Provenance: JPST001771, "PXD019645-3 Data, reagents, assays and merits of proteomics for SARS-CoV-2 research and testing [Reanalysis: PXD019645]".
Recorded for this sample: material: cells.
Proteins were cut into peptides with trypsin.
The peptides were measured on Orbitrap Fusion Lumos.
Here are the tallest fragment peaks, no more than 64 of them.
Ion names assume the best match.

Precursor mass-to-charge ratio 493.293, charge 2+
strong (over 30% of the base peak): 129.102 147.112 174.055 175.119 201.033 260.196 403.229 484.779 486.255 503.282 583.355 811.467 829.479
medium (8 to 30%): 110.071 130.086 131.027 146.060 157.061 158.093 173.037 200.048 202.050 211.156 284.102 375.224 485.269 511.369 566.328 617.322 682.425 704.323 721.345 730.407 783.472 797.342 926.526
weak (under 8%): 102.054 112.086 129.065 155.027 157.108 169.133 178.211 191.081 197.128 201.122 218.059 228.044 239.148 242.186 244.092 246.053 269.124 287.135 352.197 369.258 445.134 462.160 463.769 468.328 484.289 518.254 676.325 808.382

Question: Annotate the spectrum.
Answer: imm. E (102.054) | imm. R-NH3 (112.086) | y1-H2O+ (157.108) | y1-NH3+ (158.093) | y1+ (175.119) | b2-NH3+ (239.148) | y2-NH3+ (287.135) | b3+ (369.258) | y3+ (403.229) | b4+ (468.328) | p-H2O++ (484.289) | p-NH3++ (484.779) | y4+ (518.254) | b5-NH3+ (566.328) | b5+ (583.355) | y5+ (617.322) | b6+ (682.425) | y6+ (730.407) | a7+ (783.472) | b7+ (811.467) | y7+ (829.479)

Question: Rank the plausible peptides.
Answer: RVLVDVER
P(correct): 99%

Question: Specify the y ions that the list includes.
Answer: y1, y3, y4, y5, y6 and y7.